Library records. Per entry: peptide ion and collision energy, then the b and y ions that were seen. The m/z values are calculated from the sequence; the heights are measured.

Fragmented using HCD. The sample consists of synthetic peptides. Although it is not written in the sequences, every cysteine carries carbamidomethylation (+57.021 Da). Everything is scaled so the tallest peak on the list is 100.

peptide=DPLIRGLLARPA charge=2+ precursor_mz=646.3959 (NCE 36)
m=588.882 h=100 <y11++>, m=187.108 h=6 <y2>, m=697.436 h=5 <y7>, m=949.583 h=4 <b9>,
m=326.171 h=2 <b3>, m=213.087 h=1 <b2>

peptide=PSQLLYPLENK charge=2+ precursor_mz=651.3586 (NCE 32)
m=600.335 h=100 <y5>, m=313.151 h=49 <b3>, m=763.398 h=49 <y6>, m=426.235 h=38 <b4>,
m=261.156 h=26 <y2>, m=876.483 h=25 <y7>, m=989.567 h=17 <y8>, m=539.319 h=16 <b5>,
m=390.198 h=15 <y3>, m=185.092 h=13 <b2>, m=1204.657 h=12 <y10>, m=147.113 h=11 <y1>,
m=702.382 h=11 <b6>, m=1117.625 h=4 <y9>, m=799.435 h=2 <b7>, m=912.519 h=1 <b8>

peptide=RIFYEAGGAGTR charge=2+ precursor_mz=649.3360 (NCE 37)
m=1028.480 h=100 <y10>, m=175.119 h=85 <y1>, m=589.305 h=77 <y7>, m=1141.564 h=62 <y11>,
m=709.367 h=46 <b5>, m=881.411 h=46 <y9>, m=894.447 h=46 <b8>, m=718.348 h=38 <y8>,
m=1022.505 h=31 <b10>, m=518.268 h=23 <y6>, m=965.484 h=23 <b9>, m=780.404 h=15 <b6>,
m=837.425 h=15 <b7>, m=1123.553 h=15 <b11>, m=270.192 h=8 <b2>, m=417.261 h=8 <b3>,
m=419.216 h=8 <b7++>, m=461.247 h=8 <y5>, m=580.324 h=8 <b4>